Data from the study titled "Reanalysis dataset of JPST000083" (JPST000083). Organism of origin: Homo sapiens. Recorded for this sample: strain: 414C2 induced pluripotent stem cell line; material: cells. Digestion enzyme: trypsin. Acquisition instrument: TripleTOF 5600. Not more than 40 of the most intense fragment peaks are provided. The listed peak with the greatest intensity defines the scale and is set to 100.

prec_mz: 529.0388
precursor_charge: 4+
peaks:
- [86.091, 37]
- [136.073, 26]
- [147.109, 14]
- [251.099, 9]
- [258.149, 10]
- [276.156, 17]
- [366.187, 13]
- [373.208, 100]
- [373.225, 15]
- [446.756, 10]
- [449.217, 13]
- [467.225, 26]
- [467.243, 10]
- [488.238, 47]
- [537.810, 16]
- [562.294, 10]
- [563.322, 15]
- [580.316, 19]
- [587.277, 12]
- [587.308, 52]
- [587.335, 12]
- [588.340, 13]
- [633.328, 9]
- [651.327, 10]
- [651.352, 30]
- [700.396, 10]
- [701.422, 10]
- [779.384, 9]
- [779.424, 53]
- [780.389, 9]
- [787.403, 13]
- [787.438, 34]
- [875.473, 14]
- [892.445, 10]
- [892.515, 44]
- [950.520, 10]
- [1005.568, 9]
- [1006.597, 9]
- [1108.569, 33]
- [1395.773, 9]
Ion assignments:
m/z 276.156: y2
m/z 373.208: y3
m/z 488.238: y4
m/z 587.308: y5
m/z 700.396: y6
m/z 787.438: y7
m/z 1108.569: y10
m/z 366.187: b3
m/z 467.225: b4
m/z 580.316: b5
m/z 651.352: b6
m/z 779.424: b7
m/z 446.756: b8²⁺
m/z 1005.568: b9
m/z 258.149: y2-H2O
m/z 467.243: y8-NH3²⁺
m/z 449.217: b4-H2O
m/z 562.294: b5-H2O
m/z 633.328: b6-H2O
m/z 875.473: b8-NH3
m/z 537.810: b10-H2O²⁺
m/z 136.073: Imm-Y
Best match: DIHTLAQLISAYSLVDPEK
Match confidence: firm
Other possibilities: none found
Modifications: none | Calculated monoisotopic mass: 2112.1103 Da | Precursor mass error: +7.5 ppm | Cleavages seen: 13 of 18 | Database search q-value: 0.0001 | Protein: Signal recognition particle subunit SRP72 (SRP72, O76094) | Location: 480-498 | Order taken from the database: D1-H3, S10-Y12, E18-K19